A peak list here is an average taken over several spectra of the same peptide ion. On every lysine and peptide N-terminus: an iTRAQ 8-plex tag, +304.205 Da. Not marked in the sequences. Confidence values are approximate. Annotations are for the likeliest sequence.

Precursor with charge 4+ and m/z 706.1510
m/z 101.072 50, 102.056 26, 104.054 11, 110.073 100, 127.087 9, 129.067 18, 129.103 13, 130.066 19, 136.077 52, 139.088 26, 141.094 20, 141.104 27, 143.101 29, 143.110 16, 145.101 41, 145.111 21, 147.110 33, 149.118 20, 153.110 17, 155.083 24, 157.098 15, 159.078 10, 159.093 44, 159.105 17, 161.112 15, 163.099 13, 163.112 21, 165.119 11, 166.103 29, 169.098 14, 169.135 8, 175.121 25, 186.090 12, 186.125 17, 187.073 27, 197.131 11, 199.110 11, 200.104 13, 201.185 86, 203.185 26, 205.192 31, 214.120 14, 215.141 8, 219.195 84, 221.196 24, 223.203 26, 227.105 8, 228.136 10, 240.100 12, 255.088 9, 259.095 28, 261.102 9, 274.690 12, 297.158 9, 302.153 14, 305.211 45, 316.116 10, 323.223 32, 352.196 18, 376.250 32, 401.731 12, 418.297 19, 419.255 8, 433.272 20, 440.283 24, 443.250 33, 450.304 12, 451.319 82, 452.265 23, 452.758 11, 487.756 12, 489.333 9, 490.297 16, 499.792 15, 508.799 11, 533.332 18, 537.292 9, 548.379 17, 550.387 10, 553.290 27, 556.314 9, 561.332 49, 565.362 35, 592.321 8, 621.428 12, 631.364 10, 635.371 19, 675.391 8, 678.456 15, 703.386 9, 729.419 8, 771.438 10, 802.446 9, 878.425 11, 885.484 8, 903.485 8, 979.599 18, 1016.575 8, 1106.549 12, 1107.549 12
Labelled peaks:
ion	m/z
imm Q	101.072
imm E	102.056
imm H	110.073
int PGF	302.153
cleaved tag	305.211
b3 2+	352.196
b4 2+	401.731
b1	419.255
b5-H2O 2+	443.250
y1	451.319
y6 2+	490.297
b6-H2O 2+	499.792
b6 2+	508.799
b2	556.314
y2	565.362
b9-H2O 2+	635.371
a3	675.391
y3	678.456
b3	703.386
b4	802.446
b5-H2O	885.484
b5	903.485
y6	979.599
b6	1016.575
Proposed sequence: NHFVTILGTIQGEQPGFINK, probability 0.99
Modified residues: only the fixed ones
Formula: C115[13C]14H205N33[15N]2O35
Calculated mass: 2820.5748 Da
Residues whose order the peaks leave open: L7-Q14, P15-F17

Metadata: In terms of species, the sample is from Escherichia coli. Spectra were acquired by HCD fragmentation.